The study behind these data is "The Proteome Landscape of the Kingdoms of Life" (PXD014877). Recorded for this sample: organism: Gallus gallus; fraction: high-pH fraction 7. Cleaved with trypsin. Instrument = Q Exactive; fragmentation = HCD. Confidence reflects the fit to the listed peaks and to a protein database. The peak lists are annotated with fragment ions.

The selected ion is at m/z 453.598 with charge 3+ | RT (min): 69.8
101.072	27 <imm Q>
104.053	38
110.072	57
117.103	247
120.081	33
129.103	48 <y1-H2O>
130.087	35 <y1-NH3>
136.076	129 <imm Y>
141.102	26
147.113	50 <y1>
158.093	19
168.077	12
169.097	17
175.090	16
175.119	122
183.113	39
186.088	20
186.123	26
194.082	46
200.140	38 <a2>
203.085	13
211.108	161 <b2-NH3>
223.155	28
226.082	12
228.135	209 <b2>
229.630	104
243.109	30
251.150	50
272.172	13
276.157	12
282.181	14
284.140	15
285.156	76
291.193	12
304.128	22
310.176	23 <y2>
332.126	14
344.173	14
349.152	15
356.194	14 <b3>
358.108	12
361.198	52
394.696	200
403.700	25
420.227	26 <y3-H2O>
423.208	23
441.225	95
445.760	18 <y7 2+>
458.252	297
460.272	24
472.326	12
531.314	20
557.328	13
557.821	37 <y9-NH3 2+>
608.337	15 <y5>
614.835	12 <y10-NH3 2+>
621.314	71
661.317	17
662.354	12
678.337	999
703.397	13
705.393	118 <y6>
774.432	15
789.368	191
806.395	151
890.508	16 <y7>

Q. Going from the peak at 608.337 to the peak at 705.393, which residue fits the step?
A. Delta = 97.056; match: proline (P) (residue mass 97.053).

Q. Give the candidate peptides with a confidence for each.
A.
- LNQLK(+57.02)PGLQYK (probable, 90%)

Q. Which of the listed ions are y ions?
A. y1, y2, y5, y6 and y7.

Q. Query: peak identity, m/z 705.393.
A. The annotation at m/z 705.393 is y6, which stands for the last 6 residues (PGLQYK), charge 1+.

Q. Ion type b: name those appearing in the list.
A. b2 and b3.